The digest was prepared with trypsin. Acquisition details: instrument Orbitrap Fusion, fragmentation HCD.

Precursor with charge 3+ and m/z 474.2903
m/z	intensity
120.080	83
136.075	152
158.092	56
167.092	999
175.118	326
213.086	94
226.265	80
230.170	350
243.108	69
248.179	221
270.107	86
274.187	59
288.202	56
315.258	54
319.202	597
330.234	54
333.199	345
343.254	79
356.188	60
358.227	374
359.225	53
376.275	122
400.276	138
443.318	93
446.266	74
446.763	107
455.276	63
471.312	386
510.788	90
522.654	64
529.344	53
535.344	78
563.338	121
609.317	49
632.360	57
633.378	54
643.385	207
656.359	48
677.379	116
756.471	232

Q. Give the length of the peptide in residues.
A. It has 9 residues.

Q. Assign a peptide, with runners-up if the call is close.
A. {"[+229.1629]-QLH[+57.0215]LNQLIR": "90%"}

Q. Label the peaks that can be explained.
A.
m/z 158.09: y1-17
m/z 175.12: y1
m/z 230.17: tag ion
m/z 288.20: y2
m/z 330.23: a1
m/z 333.20: b3^2
m/z 358.23: b1
m/z 443.32: a2
m/z 446.76: b5^2
m/z 471.31: b2
m/z 510.79: b6^2
m/z 529.34: y4
m/z 643.39: y5
m/z 756.47: y6

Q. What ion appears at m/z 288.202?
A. mz=288.202; ion=y2; description=the last 2 residues (IR), charge 1+